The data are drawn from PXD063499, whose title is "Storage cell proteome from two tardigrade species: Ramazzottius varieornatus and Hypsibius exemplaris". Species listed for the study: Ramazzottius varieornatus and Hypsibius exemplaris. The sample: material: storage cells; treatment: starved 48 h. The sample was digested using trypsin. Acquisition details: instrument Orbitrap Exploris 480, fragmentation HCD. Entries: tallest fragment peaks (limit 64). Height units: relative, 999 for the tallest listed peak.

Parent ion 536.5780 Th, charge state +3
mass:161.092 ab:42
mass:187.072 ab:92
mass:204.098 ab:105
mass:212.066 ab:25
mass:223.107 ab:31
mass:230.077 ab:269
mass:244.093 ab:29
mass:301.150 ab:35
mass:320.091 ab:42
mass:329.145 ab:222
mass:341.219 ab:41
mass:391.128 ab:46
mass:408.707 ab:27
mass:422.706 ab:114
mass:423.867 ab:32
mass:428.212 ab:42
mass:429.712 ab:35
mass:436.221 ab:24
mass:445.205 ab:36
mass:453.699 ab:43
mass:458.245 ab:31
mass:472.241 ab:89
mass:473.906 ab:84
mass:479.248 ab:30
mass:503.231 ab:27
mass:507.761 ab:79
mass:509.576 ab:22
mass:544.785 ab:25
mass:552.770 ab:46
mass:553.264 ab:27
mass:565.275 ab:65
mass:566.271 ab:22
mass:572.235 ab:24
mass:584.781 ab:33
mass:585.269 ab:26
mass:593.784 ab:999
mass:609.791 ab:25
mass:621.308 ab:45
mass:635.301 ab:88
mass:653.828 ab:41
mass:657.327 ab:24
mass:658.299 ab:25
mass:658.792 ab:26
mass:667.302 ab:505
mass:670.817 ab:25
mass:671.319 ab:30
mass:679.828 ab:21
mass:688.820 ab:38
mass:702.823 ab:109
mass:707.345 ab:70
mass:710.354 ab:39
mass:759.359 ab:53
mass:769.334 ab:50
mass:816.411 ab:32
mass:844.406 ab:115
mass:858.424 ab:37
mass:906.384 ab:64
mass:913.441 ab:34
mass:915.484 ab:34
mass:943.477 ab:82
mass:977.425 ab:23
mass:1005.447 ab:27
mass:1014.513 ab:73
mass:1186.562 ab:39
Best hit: DNVVHAAHVAGDM[Oxidation]AAN, 99%
Elemental formula: C65H102N22O24S
Calculated mass: 1606.7158 Da
Precursor mass error: -2.3 ppm
Matched intensity: 72%
Measured neutral mass: 1606.712 Da
Termini: one end was not made by the enzyme
Order not fixed by the main ion series: D1-N2, G11-D12, A15-N16
Assignments:
mass:161.092 ab:42 ion:none
mass:187.072 ab:92 ion:y2-17
mass:204.098 ab:105 ion:y2
mass:212.066 ab:25 ion:b2-18
mass:223.107 ab:31 ion:none
mass:230.077 ab:269 ion:b2
mass:244.093 ab:29 ion:internal-AGD
mass:301.150 ab:35 ion:a3
mass:320.091 ab:42 ion:internal-GDM[Oxidation]
mass:329.145 ab:222 ion:b3
mass:341.219 ab:41 ion:none
mass:391.128 ab:46 ion:internal-AGDM[Oxidation]
mass:408.707 ab:27 ion:none
mass:422.706 ab:114 ion:b8^2
mass:423.867 ab:32 ion:none
mass:428.212 ab:42 ion:b4
mass:429.712 ab:35 ion:none
mass:436.221 ab:24 ion:none
mass:445.205 ab:36 ion:none
mass:453.699 ab:43 ion:none
mass:458.245 ab:31 ion:none
mass:472.241 ab:89 ion:b9^2
mass:473.906 ab:84 ion:none
mass:479.248 ab:30 ion:none
mass:503.231 ab:27 ion:none
mass:507.761 ab:79 ion:b10^2
mass:509.576 ab:22 ion:none
mass:544.785 ab:25 ion:none
mass:552.770 ab:46 ion:none
mass:553.264 ab:27 ion:none
mass:565.275 ab:65 ion:b5
mass:566.271 ab:22 ion:none
mass:572.235 ab:24 ion:none
mass:584.781 ab:33 ion:b12-18^2
mass:585.269 ab:26 ion:b12-17^2
mass:593.784 ab:999 ion:b12^2
mass:609.791 ab:25 ion:none
mass:621.308 ab:45 ion:none
mass:635.301 ab:88 ion:none
mass:653.828 ab:41 ion:none
mass:657.327 ab:24 ion:none
mass:658.299 ab:25 ion:b13-18^2
mass:658.792 ab:26 ion:b13-17^2
mass:667.302 ab:505 ion:b13^2
mass:670.817 ab:25 ion:none
mass:671.319 ab:30 ion:none
mass:679.828 ab:21 ion:none
mass:688.820 ab:38 ion:none
mass:702.823 ab:109 ion:b14^2
mass:707.345 ab:70 ion:b7
mass:710.354 ab:39 ion:none
mass:759.359 ab:53 ion:none
mass:769.334 ab:50 ion:none
mass:816.411 ab:32 ion:a8
mass:844.406 ab:115 ion:b8
mass:858.424 ab:37 ion:none
mass:906.384 ab:64 ion:none
mass:913.441 ab:34 ion:none
mass:915.484 ab:34 ion:a9
mass:943.477 ab:82 ion:b9
mass:977.425 ab:23 ion:none
mass:1005.447 ab:27 ion:none
mass:1014.513 ab:73 ion:b10
mass:1186.562 ab:39 ion:b12